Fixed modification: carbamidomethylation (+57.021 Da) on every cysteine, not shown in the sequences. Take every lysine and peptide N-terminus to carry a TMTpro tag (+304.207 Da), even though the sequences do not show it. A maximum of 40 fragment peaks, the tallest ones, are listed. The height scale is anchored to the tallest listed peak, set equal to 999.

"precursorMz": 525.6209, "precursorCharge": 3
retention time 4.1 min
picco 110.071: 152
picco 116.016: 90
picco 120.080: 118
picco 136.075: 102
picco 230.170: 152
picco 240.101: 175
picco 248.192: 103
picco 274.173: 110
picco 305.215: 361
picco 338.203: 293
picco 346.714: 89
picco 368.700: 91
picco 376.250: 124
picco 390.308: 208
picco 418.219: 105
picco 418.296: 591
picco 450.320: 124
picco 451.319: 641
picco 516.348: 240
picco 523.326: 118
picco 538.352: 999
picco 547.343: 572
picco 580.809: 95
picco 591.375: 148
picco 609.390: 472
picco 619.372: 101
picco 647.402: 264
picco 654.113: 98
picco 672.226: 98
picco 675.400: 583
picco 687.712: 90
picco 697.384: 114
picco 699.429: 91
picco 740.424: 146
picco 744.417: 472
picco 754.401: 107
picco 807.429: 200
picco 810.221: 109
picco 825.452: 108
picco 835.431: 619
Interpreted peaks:
- 451.32: y1 +K
- 538.35: y2 +S
- 609.39: y3 +A
- 740.42: y4 +M
- 418.30: b1 +L
- 547.34: b2 +E
- 675.40: b3 +Q
- 835.43: b4 +C
- 591.38: y3-H2O
- 390.31: a1
- 647.40: a3
- 305.22: cleaved tag
Matches:
1. LEQCMASK (prob. 99%)
Molecular formula: C54[13C]14H117N13[15N]4O20S2
Theoretical neutral mass: 1573.8453 Da
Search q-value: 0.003
Taxon: Homo sapiens
Precursor neutral mass: 1573.841 Da

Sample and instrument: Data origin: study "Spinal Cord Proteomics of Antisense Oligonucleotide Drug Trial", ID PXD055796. The material is from Homo sapiens. Sample details: run type: fraction series; material: spinal cord tissue; extract: high-pH reversed-phase peptide fraction; fraction: 87. Proteins were cut into peptides with trypsin. Fragmentation was carried out by HCD, with Orbitrap Astral as the instrument.